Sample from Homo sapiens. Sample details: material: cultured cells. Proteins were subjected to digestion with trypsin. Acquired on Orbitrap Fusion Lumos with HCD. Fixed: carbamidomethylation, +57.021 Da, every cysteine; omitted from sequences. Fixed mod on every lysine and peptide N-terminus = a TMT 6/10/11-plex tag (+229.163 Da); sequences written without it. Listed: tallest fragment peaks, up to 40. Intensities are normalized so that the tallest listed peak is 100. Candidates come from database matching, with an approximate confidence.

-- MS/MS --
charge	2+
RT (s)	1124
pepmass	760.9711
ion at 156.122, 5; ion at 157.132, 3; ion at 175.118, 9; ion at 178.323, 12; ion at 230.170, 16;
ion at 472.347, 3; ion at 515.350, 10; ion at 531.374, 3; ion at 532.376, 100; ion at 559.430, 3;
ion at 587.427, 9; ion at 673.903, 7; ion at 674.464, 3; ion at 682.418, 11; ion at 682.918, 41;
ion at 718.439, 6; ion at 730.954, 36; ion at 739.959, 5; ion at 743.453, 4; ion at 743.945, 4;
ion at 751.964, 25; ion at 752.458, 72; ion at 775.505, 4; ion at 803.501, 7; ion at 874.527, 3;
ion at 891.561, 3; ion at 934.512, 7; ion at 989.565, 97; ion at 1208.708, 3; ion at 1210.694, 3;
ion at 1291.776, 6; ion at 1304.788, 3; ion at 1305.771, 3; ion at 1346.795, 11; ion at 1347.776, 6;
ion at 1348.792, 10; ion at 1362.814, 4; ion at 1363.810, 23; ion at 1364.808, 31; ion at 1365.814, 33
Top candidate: KSEADKR - very high
Modifications: only the fixed ones
Chemical formula: C57[13C]12H120N15[15N]3O19
Intensity explained: 57%
Bond coverage: 5 of 6
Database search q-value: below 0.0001
Protein's organism: Homo sapiens
Neutral mass: 1519.928 Da
Stretches of unproven order: A4-D5
Peaks accounted for: y1 = 175.118 | y2 = 532.376 | y4 = 718.439 | y6 = 934.512 | b1 = 587.427 | b2 = 674.464 | b3 = 803.501 | b5 = 989.565 | y2-NH3 = 515.350 | a1 = 559.430 | a3 = 775.505 | prec-H2O++ = 751.964 | prec-NH3++ = 752.458 | tag ion = 230.170